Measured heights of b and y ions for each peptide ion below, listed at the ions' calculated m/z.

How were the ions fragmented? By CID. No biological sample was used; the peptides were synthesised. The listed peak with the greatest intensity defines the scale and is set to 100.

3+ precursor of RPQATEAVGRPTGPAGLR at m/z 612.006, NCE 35
175.119 <1.5> = y1
254.161 <2.9> = b2
377.696 <2.9> = b7^2
384.722 <8.8> = y8^2
427.230 <2.9> = b8^2
453.257 <1.5> = b4
491.283 <2.9> = y10^2
513.314 <5.9> = y5
533.791 <58.8> = b10^2
540.817 <1.5> = y11^2
554.305 <5.9> = b5
570.336 <10.3> = y6
576.336 <92.6> = y12^2
582.318 <1.5> = b11^2
632.841 <2.9> = b12^2
661.352 <13.2> = b13^2
671.383 <5.9> = y7
683.347 <35.3> = b6
691.381 <2.9> = y14^2
726.900 <8.8> = y15^2
745.397 <26.5> = b15^2
754.384 <23.5> = b7
768.436 <97.1> = y8
773.908 <27.9> = b16^2
790.929 <13.2> = y16^2
830.450 <67.6> = b17^2
839.455 <100.0> = y17^2
853.453 <14.7> = b8
910.474 <10.3> = b9

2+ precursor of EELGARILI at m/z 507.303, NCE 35
245.186 <82.0> = y2
259.092 <24.6> = b2
321.719 <6.6> = y6^2
358.270 <24.6> = y3
372.177 <9.8> = b3
378.261 <75.4> = y7^2
385.214 <16.4> = b7^2
429.198 <22.9> = b4
441.756 <82.0> = b8^2
442.782 <27.9> = y8^2
500.235 <4.9> = b5
514.371 <100.0> = y4
585.408 <22.9> = y5
642.430 <85.3> = y6
656.336 <6.6> = b6
755.514 <45.9> = y7
769.420 <36.1> = b7
882.504 <19.7> = b8

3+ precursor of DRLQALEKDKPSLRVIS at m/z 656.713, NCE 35
272.135 <1.0> = b2
386.240 <4.0> = y7^2
450.287 <16.0> = y8^2
474.303 <2.0> = y4
477.772 <6.0> = b8^2
507.801 <2.0> = y9^2
513.278 <5.0> = b4
535.285 <20.0> = b9^2
571.848 <7.0> = y10^2
584.315 <26.0> = b5
587.388 <3.0> = y5
599.333 <34.0> = b10^2
636.370 <6.0> = y11^2
647.859 <3.0> = b11^2
674.420 <6.0> = y6
691.375 <1.0> = b12^2
692.912 <1.0> = y12^2
697.399 <11.0> = b6
728.430 <3.0> = y13^2
747.917 <1.0> = b13^2
771.472 <100.0> = y7
825.968 <1.0> = b14^2
826.442 <28.0> = b7
849.001 <5.0> = y15^2
875.502 <3.0> = b15^2
899.567 <12.0> = y8
932.044 <3.0> = b16^2
954.537 <16.0> = b8
1014.594 <8.0> = y9
1069.564 <16.0> = b9
1197.659 <1.0> = b10

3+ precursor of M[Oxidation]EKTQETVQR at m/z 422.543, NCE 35
175.119 <4.9> = y1
201.627 <8.2> = y3^2
252.150 <3.3> = y4^2
277.085 <4.9> = b2
303.178 <32.8> = y2
316.672 <4.9> = y5^2
317.647 <6.6> = b5^2
380.701 <31.2> = y6^2
382.168 <16.4> = b6^2
402.246 <60.6> = y3
405.180 <68.8> = b3
431.225 <4.9> = y7^2
432.692 <6.6> = b7^2
482.226 <8.2> = b8^2
495.272 <31.2> = y8^2
503.294 <100.0> = y4
506.228 <3.3> = b4
546.255 <6.6> = b9^2
559.794 <11.5> = y9^2
632.336 <19.7> = y5
634.286 <8.2> = b5
763.329 <4.9> = b6
864.377 <1.6> = b7

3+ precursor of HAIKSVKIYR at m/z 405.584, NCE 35
169.595 <2.0> = y2^2
175.119 <44.0> = y1
209.103 <39.0> = b2
225.645 <5.0> = b4^2
226.137 <2.0> = y3^2
269.161 <4.0> = b5^2
290.184 <21.0> = y4^2
318.695 <8.0> = b6^2
322.187 <18.0> = b3
338.182 <28.0> = y2
339.719 <23.0> = y5^2
382.742 <29.0> = b7^2
383.235 <49.0> = y6^2
439.285 <10.0> = b8^2
447.282 <28.0> = y7^2
450.282 <13.0> = b4
451.266 <79.0> = y3
503.824 <37.0> = y8^2
520.816 <20.0> = b9^2
537.314 <3.0> = b5
539.343 <100.0> = y9^2
579.361 <41.0> = y4
636.383 <8.0> = b6
678.430 <15.0> = y5
765.462 <15.0> = y6
893.557 <2.0> = y7

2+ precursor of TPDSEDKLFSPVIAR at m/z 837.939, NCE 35
246.156 <2.0> = y2
314.135 <3.0> = b3
359.240 <2.0> = y3
401.167 <3.0> = b4
443.711 <2.0> = b8^2
458.309 <2.0> = y4
515.824 <4.0> = y9^2
517.245 <1.0> = b9^2
530.209 <6.0> = b5
555.361 <33.0> = y5
560.761 <2.0> = b10^2
573.338 <10.0> = y10^2
609.288 <3.0> = b11^2
637.859 <2.0> = y11^2
642.393 <59.0> = y6
645.236 <45.0> = b6
658.822 <2.0> = b12^2
681.375 <38.0> = y12^2
715.364 <3.0> = b13^2
738.888 <45.0> = y13^2
750.883 <2.0> = b14^2
773.331 <28.0> = b7
787.415 <23.0> = y14^2
789.462 <100.0> = y7
886.415 <25.0> = b8
902.546 <72.0> = y8
1030.641 <49.0> = y9
1033.484 <23.0> = b9
1120.516 <12.0> = b10
1145.668 <25.0> = y10
1274.710 <6.0> = y11
1316.637 <5.0> = b12
1361.742 <8.0> = y12
1429.721 <5.0> = b13
1476.769 <5.0> = y13
1500.758 <4.0> = b14

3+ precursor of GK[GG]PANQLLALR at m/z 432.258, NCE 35
175.119 <2.0> = y1
199.113 <4.0> = b3^2
236.666 <6.0> = y4^2
288.203 <8.0> = y2
291.653 <4.0> = b5^2
293.208 <6.0> = y5^2
300.167 <45.0> = b2
355.683 <30.0> = b6^2
357.237 <5.0> = y6^2
359.240 <42.0> = y3
397.219 <2.0> = b3
412.225 <80.0> = b7^2
414.259 <5.0> = y7^2
468.257 <17.0> = b4
472.324 <100.0> = y4
498.303 <24.0> = y9^2
504.285 <5.0> = b9^2
560.827 <2.0> = b10^2
582.299 <9.0> = b5
585.408 <21.0> = y5
710.358 <10.0> = b6
713.467 <1.0> = y6
823.442 <3.0> = b7

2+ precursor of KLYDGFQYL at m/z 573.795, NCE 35
242.186 <5.0> = b2
295.165 <40.0> = y2
405.250 <22.0> = b3
423.224 <5.0> = y3
426.716 <6.0> = b7^2
508.248 <100.0> = b8^2
520.277 <4.0> = b4
627.314 <1.0> = y5
724.366 <10.0> = b6
742.341 <15.0> = y6
852.425 <66.0> = b7
905.404 <7.0> = y7
1015.488 <34.0> = b8